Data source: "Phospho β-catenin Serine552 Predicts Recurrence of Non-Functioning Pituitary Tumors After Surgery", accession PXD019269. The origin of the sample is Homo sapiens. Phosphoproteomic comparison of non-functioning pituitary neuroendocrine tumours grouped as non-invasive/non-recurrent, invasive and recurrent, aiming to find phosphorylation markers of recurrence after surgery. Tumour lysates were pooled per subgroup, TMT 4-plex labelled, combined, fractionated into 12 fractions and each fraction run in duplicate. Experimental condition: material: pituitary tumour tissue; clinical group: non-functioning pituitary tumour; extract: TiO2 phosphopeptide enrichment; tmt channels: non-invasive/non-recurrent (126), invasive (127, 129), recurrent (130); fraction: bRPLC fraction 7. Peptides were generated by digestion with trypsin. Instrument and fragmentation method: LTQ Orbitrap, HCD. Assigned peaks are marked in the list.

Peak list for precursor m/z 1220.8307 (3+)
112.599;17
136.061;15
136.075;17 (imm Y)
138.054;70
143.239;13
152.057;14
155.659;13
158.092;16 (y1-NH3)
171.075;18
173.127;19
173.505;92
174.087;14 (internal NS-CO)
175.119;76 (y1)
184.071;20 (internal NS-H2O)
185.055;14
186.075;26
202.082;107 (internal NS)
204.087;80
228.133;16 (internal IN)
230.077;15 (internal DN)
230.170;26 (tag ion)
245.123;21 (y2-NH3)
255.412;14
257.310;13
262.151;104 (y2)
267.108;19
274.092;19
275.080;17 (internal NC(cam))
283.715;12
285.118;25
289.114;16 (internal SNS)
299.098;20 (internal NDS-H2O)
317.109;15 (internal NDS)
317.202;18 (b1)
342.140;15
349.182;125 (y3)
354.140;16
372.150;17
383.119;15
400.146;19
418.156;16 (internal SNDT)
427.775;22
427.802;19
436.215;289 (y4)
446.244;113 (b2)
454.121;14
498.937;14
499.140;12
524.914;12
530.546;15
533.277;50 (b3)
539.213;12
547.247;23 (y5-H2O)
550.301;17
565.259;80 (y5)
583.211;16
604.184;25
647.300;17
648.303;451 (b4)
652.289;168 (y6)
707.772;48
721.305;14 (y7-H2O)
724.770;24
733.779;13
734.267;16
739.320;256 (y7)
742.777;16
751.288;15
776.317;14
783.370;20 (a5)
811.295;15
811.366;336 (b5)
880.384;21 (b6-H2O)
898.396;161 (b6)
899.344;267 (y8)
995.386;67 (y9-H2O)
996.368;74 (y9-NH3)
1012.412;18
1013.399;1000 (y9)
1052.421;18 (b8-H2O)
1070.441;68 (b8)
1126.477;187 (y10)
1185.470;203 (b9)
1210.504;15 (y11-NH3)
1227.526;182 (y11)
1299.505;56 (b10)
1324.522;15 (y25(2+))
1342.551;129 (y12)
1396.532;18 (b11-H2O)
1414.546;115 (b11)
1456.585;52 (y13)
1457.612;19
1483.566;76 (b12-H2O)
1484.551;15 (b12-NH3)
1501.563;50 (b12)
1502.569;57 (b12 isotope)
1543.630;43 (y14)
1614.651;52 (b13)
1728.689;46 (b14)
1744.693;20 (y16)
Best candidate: (tmt)-SESDYSDGDNDSINSTSNSNDTINC(cam)SSESSSR
Probability correct: 99%
Other contenders: none
PTMs: a TMT 6/10/11-plex tag on the N-terminus and carbamidomethylation on C25; Elemental formula: C136[13C]4H219N42[15N]O70S; Precursor mass error: -0.6 ppm; Backbone bonds with an ion: 29 of 31; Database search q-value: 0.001; Organism: Homo sapiens; Observed mass: 3659.470 Da; Residues whose order the peaks leave open: S15-T16, S17-N18